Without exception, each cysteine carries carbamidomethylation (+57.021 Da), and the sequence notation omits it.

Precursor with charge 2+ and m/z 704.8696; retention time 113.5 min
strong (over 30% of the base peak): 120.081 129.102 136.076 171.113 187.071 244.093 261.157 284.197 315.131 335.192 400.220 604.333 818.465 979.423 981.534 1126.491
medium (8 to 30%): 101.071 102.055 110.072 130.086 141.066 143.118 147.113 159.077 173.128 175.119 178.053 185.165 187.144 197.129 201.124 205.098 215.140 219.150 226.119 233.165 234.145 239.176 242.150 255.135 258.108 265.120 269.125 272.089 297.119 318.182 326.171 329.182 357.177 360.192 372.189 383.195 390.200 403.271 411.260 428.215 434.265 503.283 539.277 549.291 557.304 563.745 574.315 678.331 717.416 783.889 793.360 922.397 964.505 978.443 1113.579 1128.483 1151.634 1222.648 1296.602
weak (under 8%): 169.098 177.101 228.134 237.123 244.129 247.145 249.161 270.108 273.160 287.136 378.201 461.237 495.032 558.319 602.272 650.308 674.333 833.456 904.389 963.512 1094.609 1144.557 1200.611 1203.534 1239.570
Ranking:
1. ADAGIYTITLENK (firm)
Modifications: none; Bonds covered: 11 of 12; Protein match: Titin (TTN, Q8WZ42); Protein positions: 15379-15391; Precursor neutral mass: 1407.725 Da; Order taken from the database: A1-D2
Ion assignments: 981.534 is y8, 315.131 is b4, 187.071 is b2, 129.102 is y1-H2O, 818.465 is y7, 136.076 is immonium Y, 400.220 is a5, 244.093 is int. DAG, 261.157 is y2, 604.333 is y5, 390.200 is y3, 147.113 is y1, 1151.634 is y10, 503.283 is y4, 159.077 is a2, 717.416 is y6, 428.215 is b5, 297.119 is b4-H2O, 372.189 is y3-H2O, 242.150 is int. AGI, 357.177 is int. LEN, 258.108 is b3, 130.086 is y1-NH3, 964.505 is y8-NH3, 360.192 is int. IYT-H2O, 102.055 is immonium E, 244.129 is y2-NH3, 963.512 is y8-H2O, 287.136 is a4, 1094.609 is y9, 378.201 is int. IYT

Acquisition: Organisms in this study: Homo sapiens and Mus musculus. Sample conditions: material: iPSC-derived cardiomyocytes; time: day 39 of differentiation; extract: mitochondria-enriched protein extract. Protease for the digest: trypsin. Data were collected on Q Exactive.